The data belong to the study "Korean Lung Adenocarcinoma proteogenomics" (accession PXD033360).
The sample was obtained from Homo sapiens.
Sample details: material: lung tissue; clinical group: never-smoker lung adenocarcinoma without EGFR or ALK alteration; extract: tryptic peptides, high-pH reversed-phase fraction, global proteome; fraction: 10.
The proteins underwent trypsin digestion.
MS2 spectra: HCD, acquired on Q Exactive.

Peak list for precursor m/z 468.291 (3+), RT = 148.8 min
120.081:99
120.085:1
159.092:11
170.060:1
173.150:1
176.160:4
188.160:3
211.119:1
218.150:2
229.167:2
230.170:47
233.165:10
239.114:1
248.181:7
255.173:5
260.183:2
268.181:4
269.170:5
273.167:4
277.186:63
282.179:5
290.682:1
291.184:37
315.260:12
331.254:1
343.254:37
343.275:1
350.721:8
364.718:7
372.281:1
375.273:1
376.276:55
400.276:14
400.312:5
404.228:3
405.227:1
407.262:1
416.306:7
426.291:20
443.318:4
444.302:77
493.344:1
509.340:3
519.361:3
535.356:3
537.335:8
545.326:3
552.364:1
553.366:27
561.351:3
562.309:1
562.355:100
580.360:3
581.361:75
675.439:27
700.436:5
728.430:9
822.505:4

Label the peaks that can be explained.
376.276 y1; 562.355 y2; 675.439 y3; 822.505 y4; 343.254 b1; 444.302 b2; 581.361 b3; 291.184 b3(2+); 728.430 b4; 364.718 b4(2+); 545.326 y2-NH3; 273.167 y2-NH3(2+); 426.291 b2-H2O; 282.179 b3-H2O(2+); 315.260 a1; 416.306 a2; 553.366 a3; 700.436 a4; 211.119 internal-TH-CO; 239.114 internal-TH; 120.081 Imm-F; 159.092 Imm-W; 230.170 intact tag

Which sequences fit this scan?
{"[TMT6plex]-LTHFIWK[TMT6plex]": "99%"}

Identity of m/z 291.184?
For m/z 291.184, the assignment is b3(2+): the first 3 residues (LTH), charge 2+.

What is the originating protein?
Flavin-containing monooxygenase 5 (FMO5, P49326), residues 240 to 246.

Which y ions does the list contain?
y1, y2, y3 and y4.